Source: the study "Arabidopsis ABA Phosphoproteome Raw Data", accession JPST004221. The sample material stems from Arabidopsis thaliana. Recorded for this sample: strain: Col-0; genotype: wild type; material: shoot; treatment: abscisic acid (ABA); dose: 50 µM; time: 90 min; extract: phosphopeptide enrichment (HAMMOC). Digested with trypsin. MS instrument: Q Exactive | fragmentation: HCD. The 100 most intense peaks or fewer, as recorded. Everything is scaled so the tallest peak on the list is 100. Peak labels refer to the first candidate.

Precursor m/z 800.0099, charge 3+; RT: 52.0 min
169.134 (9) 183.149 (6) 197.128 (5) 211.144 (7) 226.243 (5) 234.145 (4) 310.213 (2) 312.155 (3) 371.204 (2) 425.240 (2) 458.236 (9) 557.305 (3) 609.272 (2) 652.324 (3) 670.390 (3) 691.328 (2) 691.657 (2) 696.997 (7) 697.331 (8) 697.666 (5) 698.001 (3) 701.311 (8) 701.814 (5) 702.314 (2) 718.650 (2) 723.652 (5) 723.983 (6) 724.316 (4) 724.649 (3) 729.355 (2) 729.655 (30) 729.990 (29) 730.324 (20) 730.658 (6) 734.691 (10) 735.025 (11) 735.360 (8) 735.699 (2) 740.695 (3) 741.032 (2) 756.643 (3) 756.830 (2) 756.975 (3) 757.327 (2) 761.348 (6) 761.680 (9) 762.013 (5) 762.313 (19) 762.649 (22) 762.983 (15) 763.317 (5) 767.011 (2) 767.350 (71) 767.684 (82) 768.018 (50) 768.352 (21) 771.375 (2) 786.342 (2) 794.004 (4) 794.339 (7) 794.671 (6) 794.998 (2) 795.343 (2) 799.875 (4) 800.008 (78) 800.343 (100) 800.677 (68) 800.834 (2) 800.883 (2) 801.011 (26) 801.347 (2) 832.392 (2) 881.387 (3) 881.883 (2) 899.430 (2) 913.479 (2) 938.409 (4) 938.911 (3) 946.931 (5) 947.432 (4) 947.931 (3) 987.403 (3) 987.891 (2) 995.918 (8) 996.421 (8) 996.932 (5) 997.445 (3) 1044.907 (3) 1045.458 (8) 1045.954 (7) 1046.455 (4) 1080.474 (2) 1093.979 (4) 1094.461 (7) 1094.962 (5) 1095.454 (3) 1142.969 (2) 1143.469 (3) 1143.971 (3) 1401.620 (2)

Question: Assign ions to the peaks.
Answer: y_2 at 234.145 | y_3 at 371.204 | y_4 at 458.236 | y_5 at 557.305 | y_6 at 670.390 | y_8 at 913.479 | y_9 at 1080.474 | y_10^2 at 609.272 | y_12 at 1401.620 | y_12^2 at 701.311 | y_16^2 at 987.403 | y_17^2 at 1044.907 | y_19^2 at 1142.969 | y_19^3 at 762.313 | b_2 at 211.144 | b_3 at 310.213 | b_4 at 425.240 | b_9 at 1094.461 | y_12-H3PO4^2 at 652.324 | y_13-NH3^2 at 756.830 | y_15-H3PO4^2 at 881.387 | y_16-H3PO4^2 at 938.409 | y_17-H3PO4^2 at 995.918 | y_18-H3PO4^2 at 1045.458 | y_19-H3PO4^2 at 1093.979 | b_7-H3PO4 at 771.375 | b_8-H3PO4 at 899.430 | a_2 at 183.149 | precursor-H3PO4^3 at 767.350 | precursor-H2O^3 at 794.004 | precursor-NH3^3 at 794.339 | precursor^3 at 800.008 | internal PV-CO at 169.134 | internal PV at 197.128 | internal PVD at 312.155 | y_12^2 iso1 at 701.814 | y_12^2 iso2 at 702.314 | y_13-NH3^2 iso1 at 757.327 | y_19^3 iso1 at 762.649 | y_19^3 iso2 at 762.983 | y_19^3 iso3 at 763.317 | precursor-H3PO4^3 iso1 at 767.684 | precursor-H3PO4^3 iso2 at 768.018 | precursor-H3PO4^3 iso3 at 768.352 | precursor-NH3^3 iso1 at 794.671 | precursor^3 iso1 at 800.343 | precursor^3 iso2 at 800.677 | precursor^3 iso3 at 801.011 | y_15-H3PO4^2 iso1 at 881.883 | y_16-H3PO4^2 iso1 at 938.911 | y_17-H3PO4^2 iso1 at 996.421 | y_18-H3PO4^2 iso1 at 1045.954 | y_18-H3PO4^2 iso2 at 1046.455 | y_19^2 iso1 at 1143.469 | y_19^2 iso2 at 1143.971

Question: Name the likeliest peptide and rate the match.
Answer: IPVDNYS[Phospho]QPSHS[Phospho]NELVSHSK
Match confidence: very high